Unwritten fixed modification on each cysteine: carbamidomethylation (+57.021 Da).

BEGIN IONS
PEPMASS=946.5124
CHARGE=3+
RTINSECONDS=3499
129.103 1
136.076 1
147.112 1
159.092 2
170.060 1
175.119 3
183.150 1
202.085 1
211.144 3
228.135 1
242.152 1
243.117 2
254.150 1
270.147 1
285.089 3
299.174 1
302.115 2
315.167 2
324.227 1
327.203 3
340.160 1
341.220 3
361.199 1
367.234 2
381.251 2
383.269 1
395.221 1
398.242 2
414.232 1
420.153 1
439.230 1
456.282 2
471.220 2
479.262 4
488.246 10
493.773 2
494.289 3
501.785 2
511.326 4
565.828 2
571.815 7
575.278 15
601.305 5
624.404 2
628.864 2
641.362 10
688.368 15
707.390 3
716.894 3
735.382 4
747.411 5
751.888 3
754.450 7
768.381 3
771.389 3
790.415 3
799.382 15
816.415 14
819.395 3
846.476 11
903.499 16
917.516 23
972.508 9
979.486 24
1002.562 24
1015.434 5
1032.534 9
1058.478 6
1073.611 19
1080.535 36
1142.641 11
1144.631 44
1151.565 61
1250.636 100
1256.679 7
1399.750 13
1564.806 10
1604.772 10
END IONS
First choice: GVPLTHANLVASLSNIVATYQLSPTDR, 99%
Calculated mass: 2836.5083 Da; Intensity explained: 65%; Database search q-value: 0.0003; Protein match: 2-hydroxyacyl-CoA lyase (PPAR00522_LOCUS4800, A0A7S0UUS4); Position in protein: 180-206; Residues the ladder does not order: G1-P3, T5-N8, S12-L13, S14-I16, P24-D26
Peak labels:
129.103 a2
136.076 imm(Y)
175.119 y1
183.150 int. PL-CO
211.144 int. PL
228.135 int. NL
242.152 int. QL
254.150 b3
315.167 int. LSN
327.203 int. NLV
367.234 b4
398.242 int. ANLV
414.232 int. SNIV
471.220 y4-NH3
488.246 y4
501.785 b10^2
571.815 b12-H2O^2
575.278 y5
628.864 b13-NH3^2
688.368 y6
790.415 b8
799.382 y7-NH3
816.415 y7
903.499 b9
979.486 y8
1002.562 b10
1073.611 b11
1080.535 y9
1142.641 b12-H2O
1151.565 y10
1250.636 y11
1256.679 b13-NH3
1564.806 y14

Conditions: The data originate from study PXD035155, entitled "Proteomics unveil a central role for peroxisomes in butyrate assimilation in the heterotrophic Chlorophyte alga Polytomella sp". Species sampled: Polytomella sp. SAG 198.80. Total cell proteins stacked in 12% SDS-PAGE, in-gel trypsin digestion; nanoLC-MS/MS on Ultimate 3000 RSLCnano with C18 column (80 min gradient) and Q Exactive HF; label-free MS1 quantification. Sample conditions: strain: SAG 198.80; material: cells; medium: HBP medium with butyrate (1 gC/L); time: exponential growth phase. The proteins had been digested by trypsin. Spectra were acquired on Q Exactive HF.